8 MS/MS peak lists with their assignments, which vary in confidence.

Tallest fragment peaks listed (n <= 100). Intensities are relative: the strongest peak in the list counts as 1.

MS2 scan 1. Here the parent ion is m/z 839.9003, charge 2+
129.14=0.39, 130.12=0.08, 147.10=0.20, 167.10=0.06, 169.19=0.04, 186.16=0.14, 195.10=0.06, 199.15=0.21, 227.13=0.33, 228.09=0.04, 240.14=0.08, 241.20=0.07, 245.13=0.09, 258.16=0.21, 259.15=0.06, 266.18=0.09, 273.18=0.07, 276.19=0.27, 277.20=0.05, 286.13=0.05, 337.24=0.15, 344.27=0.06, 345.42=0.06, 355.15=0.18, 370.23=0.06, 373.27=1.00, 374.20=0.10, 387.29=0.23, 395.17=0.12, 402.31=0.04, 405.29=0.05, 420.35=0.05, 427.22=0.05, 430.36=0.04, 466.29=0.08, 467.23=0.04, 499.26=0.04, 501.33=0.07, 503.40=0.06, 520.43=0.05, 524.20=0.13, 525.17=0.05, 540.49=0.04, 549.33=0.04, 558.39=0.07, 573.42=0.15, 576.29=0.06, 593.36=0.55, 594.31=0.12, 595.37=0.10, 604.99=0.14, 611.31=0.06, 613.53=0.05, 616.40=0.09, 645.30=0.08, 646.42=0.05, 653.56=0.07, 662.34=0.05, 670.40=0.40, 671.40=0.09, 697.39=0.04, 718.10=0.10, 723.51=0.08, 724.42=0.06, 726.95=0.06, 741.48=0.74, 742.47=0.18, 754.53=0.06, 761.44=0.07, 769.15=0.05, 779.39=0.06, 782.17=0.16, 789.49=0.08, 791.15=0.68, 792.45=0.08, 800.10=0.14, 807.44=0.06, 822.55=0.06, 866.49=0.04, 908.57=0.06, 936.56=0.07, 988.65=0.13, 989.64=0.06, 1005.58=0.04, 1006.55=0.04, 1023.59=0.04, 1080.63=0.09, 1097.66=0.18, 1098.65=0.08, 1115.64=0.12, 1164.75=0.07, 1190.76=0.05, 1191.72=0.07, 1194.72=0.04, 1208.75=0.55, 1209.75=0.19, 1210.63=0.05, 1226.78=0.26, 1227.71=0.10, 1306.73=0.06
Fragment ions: 129.14 y1-18, 147.10 y1, 258.16 y2-18, 276.19 y2, 355.15 y3-18, 370.23 b3-17, 373.27 y3, 374.20 y3 isotope, 387.29 b3, 501.33 y4, 524.20 b4, 525.17 b4 isotope, 558.39 y5, 593.36 b5-98, 594.31 b5-98 isotope, 604.99 b11-98^2, 718.10 b13-98^2, 789.49 b7-98, 791.15 p-98^2, 792.45 y7, 936.56 b8-98, 988.65 y9, 989.64 y9 isotope, 1023.59 b9-98, 1080.63 b10-98, 1194.72 y11-98, 1208.75 b11-98, 1209.75 b11-98 isotope, 1306.73 b11
Candidates:
1) TERHS[Phospho]PVFSGKPEK (confidence 0.99)
Mods: phosphorylation on S5
Formula: C70H112N21O25P
Intensity explained: 47%
Cleavages seen: 9 of 13

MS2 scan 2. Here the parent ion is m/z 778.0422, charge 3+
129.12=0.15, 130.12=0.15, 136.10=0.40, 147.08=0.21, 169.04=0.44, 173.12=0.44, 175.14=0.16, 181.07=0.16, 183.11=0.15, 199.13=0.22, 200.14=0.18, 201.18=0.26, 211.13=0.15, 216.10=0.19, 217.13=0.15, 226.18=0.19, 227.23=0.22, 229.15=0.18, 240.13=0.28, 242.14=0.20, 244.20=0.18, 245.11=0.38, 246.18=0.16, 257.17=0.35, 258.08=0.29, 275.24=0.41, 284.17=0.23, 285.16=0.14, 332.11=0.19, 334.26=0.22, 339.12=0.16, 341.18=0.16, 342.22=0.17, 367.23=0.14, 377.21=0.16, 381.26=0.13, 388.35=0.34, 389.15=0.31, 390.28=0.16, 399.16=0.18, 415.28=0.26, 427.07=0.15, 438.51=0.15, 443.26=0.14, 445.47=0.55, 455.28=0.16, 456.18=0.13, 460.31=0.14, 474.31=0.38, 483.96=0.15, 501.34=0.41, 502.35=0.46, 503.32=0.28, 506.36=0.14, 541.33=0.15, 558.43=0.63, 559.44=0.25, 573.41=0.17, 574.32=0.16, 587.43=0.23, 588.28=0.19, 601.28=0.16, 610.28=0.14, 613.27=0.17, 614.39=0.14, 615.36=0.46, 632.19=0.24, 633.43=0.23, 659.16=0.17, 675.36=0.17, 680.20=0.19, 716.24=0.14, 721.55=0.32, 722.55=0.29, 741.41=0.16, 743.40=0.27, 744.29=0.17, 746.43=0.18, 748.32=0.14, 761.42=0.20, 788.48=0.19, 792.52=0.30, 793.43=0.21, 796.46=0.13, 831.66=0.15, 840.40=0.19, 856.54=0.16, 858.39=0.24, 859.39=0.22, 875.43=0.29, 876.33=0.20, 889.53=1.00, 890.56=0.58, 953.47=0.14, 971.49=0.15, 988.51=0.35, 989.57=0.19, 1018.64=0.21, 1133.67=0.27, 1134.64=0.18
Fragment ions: 129.12 y1-18, 130.12 y1-17, 136.10 imm Y, 147.08 y1, 173.12 a2, 201.18 b2, 257.17 y2-18, 275.24 y2, 388.35 y3, 445.47 y8^2, 501.34 y4, 558.43 y5, 559.44 y5 isotope, 721.55 y6, 761.42 b7-98, 792.52 y7, 875.43 b8-98 or y15^2, 889.53 y8, 890.56 y8 isotope, 988.51 b9-98, 989.57 b9-98 isotope, 1018.64 y9, 1133.67 y10, 1134.64 y10 isotope
Candidates:
1) SLSQS[Phospho]FENLLDEPAYGLIQK (confidence 0.55)
2) SLS[Phospho]QSFENLLDEPAYGLIQK (confidence 0.35)
3) S[Phospho]LSQSFENLLDEPAYGLIQK (confidence 0.10)

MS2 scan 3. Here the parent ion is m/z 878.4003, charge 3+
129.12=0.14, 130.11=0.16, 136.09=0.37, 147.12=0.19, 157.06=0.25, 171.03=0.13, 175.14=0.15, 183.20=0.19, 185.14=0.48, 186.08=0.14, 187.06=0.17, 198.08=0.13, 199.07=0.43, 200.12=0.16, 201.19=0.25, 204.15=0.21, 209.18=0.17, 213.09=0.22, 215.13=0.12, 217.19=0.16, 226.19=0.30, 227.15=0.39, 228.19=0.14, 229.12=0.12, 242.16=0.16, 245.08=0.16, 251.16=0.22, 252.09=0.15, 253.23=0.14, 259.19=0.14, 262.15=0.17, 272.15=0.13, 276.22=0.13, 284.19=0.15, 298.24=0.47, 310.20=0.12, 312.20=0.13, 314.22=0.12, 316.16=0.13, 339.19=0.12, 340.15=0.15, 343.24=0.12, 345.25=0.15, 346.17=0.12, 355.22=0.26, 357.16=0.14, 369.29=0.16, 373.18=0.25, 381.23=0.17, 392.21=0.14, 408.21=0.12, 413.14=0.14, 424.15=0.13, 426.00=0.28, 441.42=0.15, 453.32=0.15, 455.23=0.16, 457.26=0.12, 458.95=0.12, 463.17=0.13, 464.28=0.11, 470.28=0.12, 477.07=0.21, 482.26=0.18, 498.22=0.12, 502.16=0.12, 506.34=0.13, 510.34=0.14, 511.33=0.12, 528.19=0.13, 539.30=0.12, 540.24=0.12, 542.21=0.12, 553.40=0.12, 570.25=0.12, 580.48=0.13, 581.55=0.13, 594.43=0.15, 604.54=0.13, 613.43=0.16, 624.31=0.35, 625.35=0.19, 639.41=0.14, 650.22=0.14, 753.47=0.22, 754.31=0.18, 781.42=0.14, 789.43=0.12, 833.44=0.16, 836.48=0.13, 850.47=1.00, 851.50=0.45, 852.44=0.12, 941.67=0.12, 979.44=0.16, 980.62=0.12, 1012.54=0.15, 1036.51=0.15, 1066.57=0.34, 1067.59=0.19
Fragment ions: 175.14 y1, 185.14 b2, 262.15 y2, 298.24 b3, 613.43 b6, 624.31 y5, 625.35 y5 isotope, 753.47 y6, 833.44 y7-17, 850.47 y7, 851.50 y7 isotope, 979.44 y8, 980.62 y8 isotope, 1066.57 y9, 1067.59 y9 isotope
Candidates:
1) AILVSES[Phospho]SIETEDLSEPEFQSSR (confidence 0.35)
2) AILVSESS[Phospho]IETEDLSEPEFQSSR (confidence 0.30)
3) AILVS[Phospho]ESSIETEDLSEPEFQSSR (confidence 0.20)

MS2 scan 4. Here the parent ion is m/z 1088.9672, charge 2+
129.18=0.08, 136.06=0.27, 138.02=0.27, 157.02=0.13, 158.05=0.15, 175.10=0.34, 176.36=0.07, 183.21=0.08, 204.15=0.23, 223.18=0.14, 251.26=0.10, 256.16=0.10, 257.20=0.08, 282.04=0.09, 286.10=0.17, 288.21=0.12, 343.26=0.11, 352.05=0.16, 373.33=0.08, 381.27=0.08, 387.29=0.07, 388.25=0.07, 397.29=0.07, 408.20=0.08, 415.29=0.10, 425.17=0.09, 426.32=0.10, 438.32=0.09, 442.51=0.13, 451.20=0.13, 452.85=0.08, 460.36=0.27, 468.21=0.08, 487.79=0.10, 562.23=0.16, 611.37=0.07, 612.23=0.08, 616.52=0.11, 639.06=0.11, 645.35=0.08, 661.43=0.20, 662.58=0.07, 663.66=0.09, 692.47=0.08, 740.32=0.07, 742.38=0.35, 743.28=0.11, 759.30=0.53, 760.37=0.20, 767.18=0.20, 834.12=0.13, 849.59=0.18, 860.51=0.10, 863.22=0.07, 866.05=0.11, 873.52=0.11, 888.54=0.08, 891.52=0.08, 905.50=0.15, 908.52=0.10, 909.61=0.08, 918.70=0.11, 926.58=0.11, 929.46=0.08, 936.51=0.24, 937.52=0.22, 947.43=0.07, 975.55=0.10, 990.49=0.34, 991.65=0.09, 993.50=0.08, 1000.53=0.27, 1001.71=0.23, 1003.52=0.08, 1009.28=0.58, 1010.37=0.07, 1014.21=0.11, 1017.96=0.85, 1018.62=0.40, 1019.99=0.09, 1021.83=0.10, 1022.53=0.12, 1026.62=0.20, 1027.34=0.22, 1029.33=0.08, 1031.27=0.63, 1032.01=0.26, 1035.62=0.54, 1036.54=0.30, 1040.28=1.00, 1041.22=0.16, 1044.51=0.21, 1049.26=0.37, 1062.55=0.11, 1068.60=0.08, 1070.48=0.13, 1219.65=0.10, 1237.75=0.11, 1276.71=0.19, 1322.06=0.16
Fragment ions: 129.18 a1, 157.02 y1-18, 158.05 y1-17, 175.10 y1, 286.10 b2, 288.21 y2, 387.29 a3, 397.29 b3-18, 408.20 y3-17, 415.29 b3, 425.17 y3, 562.23 y4, 645.35 y5-18, 742.38 b6-17, 743.28 b6-17 isotope, 759.30 b6, 760.37 b6 isotope, 849.59 y7, 860.51 b7, 929.46 b8-98, 1009.28 b8-18, 1027.34 b8, 1035.62 y9, 1036.54 y9 isotope, 1040.28 p-98^2, 1044.51 b9-98, 1219.65 y11-98
Candidates:
1) REEQTDTS[Phospho]DGESVTHHIR (confidence 0.65)
2) REEQTDT[Phospho]SDGESVTHHIR (confidence 0.20)
3) REEQTDTSDGESVT[Phospho]HHIR (confidence 0.15)

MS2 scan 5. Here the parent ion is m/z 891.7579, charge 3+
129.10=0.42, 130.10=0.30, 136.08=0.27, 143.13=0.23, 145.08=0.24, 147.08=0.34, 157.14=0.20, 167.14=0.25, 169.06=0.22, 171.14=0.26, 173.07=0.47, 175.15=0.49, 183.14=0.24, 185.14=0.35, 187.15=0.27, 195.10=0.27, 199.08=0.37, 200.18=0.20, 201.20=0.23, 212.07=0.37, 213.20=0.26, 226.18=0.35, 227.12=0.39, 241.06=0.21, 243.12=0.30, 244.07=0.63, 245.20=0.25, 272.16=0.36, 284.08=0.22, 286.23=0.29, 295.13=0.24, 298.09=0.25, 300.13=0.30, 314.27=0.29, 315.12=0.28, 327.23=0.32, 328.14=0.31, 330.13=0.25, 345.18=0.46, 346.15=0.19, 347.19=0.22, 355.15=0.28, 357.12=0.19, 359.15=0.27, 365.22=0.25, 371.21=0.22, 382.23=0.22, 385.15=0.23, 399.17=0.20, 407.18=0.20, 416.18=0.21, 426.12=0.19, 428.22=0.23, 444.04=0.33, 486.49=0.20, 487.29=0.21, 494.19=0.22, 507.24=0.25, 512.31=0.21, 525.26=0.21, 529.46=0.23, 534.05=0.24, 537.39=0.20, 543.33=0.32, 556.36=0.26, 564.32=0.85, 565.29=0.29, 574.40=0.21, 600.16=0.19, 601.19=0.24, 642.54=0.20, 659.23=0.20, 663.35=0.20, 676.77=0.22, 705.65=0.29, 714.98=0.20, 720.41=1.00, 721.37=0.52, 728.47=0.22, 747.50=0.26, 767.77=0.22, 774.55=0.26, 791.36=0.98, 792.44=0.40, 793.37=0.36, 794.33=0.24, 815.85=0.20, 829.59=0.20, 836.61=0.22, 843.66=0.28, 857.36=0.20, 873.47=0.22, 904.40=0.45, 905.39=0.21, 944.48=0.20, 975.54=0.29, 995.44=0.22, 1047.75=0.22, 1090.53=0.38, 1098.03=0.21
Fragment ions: no assignments
Candidates: unidentified

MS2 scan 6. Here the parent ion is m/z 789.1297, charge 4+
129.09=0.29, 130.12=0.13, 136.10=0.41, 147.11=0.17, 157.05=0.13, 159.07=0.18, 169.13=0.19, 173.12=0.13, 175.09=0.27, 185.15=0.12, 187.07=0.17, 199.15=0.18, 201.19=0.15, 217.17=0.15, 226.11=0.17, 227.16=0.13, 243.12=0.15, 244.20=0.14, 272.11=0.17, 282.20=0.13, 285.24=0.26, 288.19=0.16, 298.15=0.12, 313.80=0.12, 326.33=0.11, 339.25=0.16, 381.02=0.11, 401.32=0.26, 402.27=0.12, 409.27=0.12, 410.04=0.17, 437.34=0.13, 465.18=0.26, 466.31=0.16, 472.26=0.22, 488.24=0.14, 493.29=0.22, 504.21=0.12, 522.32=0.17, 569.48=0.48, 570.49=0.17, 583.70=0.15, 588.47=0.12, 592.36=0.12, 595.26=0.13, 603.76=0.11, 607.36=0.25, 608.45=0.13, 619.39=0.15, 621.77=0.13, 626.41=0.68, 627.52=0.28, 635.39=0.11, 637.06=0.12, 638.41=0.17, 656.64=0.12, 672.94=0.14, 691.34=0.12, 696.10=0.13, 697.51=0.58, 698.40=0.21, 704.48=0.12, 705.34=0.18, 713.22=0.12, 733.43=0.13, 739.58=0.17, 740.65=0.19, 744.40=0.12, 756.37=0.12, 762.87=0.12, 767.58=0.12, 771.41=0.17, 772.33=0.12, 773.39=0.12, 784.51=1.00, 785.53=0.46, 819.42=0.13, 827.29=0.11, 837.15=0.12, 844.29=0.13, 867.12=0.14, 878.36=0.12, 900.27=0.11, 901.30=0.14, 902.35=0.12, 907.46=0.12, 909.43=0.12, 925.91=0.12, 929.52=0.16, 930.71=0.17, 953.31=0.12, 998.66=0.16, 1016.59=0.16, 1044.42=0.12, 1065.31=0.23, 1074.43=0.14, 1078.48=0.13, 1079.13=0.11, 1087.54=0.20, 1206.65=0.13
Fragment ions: 136.10 imm Y, 175.09 y1, 243.12 b2, 288.19 y2, 401.32 y3, 472.26 y4, 493.29 b4, 522.32 b10^2 or a5, 569.48 y5, 570.49 y5 isotope, 607.36 b6, 626.41 y6, 627.52 y6 isotope, 697.51 y7, 698.40 y7 isotope, 784.51 y8, 785.53 y8 isotope, 929.52 b9, 1079.13 b19^2, 1206.65 b11
Candidates:
1) LEIHGGPPQNYISSHTS[Phospho]EENVSAGPAILR (confidence 0.30)
2) LEIHGGPPQNYISS[Phospho]HTSEENVSAGPAILR (confidence 0.25)
3) LEIHGGPPQNYIS[Phospho]SHTSEENVSAGPAILR (confidence 0.25)
4) LEIHGGPPQNYISSHT[Phospho]SEENVSAGPAILR (confidence 0.15)

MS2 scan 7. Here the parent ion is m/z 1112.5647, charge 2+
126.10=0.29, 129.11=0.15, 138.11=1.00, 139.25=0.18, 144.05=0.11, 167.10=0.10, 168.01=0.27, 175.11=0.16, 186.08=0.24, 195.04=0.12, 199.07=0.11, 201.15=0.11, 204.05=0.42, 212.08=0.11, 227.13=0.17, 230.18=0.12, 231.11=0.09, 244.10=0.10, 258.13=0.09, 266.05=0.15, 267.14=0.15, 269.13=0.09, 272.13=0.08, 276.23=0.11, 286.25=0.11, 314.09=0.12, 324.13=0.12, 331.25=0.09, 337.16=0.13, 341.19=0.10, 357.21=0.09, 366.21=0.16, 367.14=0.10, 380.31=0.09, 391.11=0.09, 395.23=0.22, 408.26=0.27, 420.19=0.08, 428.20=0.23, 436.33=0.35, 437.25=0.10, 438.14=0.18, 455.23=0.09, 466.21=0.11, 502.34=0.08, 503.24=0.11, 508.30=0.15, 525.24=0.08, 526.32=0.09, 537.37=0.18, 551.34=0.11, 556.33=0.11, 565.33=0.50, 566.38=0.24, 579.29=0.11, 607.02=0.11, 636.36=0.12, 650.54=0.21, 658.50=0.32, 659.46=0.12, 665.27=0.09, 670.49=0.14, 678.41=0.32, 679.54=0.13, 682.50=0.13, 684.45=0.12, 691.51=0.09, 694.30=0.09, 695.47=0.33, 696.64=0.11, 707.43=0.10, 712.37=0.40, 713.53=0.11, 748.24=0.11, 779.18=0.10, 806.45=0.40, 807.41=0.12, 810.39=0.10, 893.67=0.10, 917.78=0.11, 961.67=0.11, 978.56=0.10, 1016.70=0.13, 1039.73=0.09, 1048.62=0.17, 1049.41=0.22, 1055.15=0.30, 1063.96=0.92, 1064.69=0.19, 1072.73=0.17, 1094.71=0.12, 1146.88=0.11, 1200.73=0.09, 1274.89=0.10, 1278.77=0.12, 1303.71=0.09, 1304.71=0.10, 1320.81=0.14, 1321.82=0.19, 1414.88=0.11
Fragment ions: 175.11 y1, 244.10 y2-98, 324.13 y2-18, 331.25 y3-98, 408.26 a5, 428.20 y4-98, 436.33 b5, 437.25 b5 isotope, 526.32 y4, 537.37 a6, 565.33 b6, 566.38 b6 isotope, 678.41 b7, 679.54 b7 isotope, 682.50 y5, 712.37 y6-98, 713.53 y6-98 isotope, 806.45 b8, 807.41 b8 isotope, 810.39 y6, 1016.70 b10, 1063.96 p-98^2, 1200.73 b12, 1303.71 y11-18, 1304.71 y11-17, 1320.81 y12-98, 1321.82 y11, 1414.88 b14
Candidates:
1) VAAGHELQPLAIVDQRPSS[Phospho]R (confidence 0.80)
2) VAAGHELQPLAIVDQRPS[Phospho]SR (confidence 0.20)

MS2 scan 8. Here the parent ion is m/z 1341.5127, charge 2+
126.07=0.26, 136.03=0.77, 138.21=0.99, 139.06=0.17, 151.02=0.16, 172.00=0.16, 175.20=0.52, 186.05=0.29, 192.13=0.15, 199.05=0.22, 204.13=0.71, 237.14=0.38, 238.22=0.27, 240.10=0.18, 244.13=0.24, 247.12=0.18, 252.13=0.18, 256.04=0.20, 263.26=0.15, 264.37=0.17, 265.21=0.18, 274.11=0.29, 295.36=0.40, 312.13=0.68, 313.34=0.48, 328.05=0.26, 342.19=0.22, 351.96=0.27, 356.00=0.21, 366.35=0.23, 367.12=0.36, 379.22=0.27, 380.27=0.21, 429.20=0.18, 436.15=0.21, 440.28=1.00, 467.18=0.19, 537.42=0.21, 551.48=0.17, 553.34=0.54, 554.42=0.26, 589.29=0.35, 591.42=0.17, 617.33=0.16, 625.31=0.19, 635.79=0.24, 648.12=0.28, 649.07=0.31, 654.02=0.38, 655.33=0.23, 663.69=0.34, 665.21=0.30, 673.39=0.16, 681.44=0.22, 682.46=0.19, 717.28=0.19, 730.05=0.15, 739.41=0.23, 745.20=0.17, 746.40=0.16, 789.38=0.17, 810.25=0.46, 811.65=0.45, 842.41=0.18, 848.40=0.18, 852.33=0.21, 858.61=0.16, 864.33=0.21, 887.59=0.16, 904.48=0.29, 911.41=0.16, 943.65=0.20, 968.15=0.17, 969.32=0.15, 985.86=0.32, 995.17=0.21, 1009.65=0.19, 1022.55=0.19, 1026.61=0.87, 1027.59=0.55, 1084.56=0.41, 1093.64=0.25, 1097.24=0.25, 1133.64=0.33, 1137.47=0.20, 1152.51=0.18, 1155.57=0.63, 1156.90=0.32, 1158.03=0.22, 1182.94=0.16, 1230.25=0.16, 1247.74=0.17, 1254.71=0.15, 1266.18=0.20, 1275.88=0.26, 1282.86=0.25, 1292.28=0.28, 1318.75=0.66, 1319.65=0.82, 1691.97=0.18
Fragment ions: no assignments
Candidates: not identified

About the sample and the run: The sample originates from Mus musculus. MS instrument: Orbitrap Fusion Lumos. Fragment masses are of low resolution, good to about 0.5 m/z.